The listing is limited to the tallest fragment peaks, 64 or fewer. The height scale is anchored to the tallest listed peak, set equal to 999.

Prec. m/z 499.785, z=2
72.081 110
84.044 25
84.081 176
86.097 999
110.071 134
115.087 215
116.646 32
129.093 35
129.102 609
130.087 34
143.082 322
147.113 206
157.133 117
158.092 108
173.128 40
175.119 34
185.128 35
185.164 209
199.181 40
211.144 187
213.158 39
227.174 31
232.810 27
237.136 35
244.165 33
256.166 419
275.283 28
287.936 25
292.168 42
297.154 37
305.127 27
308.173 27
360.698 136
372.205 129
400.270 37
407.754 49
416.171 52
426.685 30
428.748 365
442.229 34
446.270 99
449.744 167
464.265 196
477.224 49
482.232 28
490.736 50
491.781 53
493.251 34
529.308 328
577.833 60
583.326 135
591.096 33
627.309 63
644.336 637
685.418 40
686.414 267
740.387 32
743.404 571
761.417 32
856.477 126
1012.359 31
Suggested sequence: AALVDERPK
Estimated confidence: 99%
Mods: none
Molecular formula: C43H75N13O14
Matched intensity: 71%
From protein: E1 ubiquitin-activating enzyme (PSYICH_LOCUS677, A0A9P0CED6)
Protein's organism: Psylliodes chrysocephalus
Identified fragments:
72.081 110 imm(V)
84.044 25 imm(E-H2O)
84.081 176 imm(K-NH3)
86.097 999 imm(L/I)
110.071 134 ?
115.087 215 a2+
116.646 32 ?
129.093 35 ?
129.102 609 y1-H2O+
130.087 34 y1-NH3+
143.082 322 b2+
147.113 206 y1+
157.133 117 internal AL-CO
158.092 108 ?
173.128 40 ?
175.119 34 ?
185.128 35 internal AL
185.164 209 internal LV-CO
199.181 40 ?
211.144 187 ?
213.158 39 internal LV
227.174 31 ?
232.810 27 ?
237.136 35 ?
244.165 33 y2+
256.166 419 b3+
275.283 28 ?
287.936 25 ?
292.168 42 ?
297.154 37 ?
305.127 27 ?
308.173 27 ?
360.698 136 ?
372.205 129 y6++
400.270 37 y3+
407.754 49 ?
416.171 52 ?
426.685 30 ?
428.748 365 y7++
442.229 34 ?
446.270 99 ?
449.744 167 ?
464.265 196 y8++
477.224 49 ?
482.232 28 ?
490.736 50 ?
491.781 53 ?
493.251 34 ?
529.308 328 y4+
577.833 60 ?
583.326 135 ?
591.096 33 ?
627.309 63 y5-NH3+
644.336 637 y5+
685.418 40 ?
686.414 267 ?
740.387 32 ?
743.404 571 y6+
761.417 32 ?
856.477 126 ?
1012.359 31 ?

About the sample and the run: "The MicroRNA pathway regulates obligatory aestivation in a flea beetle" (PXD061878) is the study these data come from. Derived from Psylliodes chrysocephalus. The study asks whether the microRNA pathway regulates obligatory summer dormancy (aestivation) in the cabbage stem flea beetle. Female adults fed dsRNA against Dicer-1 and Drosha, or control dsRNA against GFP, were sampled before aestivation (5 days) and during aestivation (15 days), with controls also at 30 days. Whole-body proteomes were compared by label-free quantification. Sample conditions: material: whole body, adult females (pool of 4). The digesting enzyme was trypsin. Instrument: Q Exactive; fragmentation: HCD.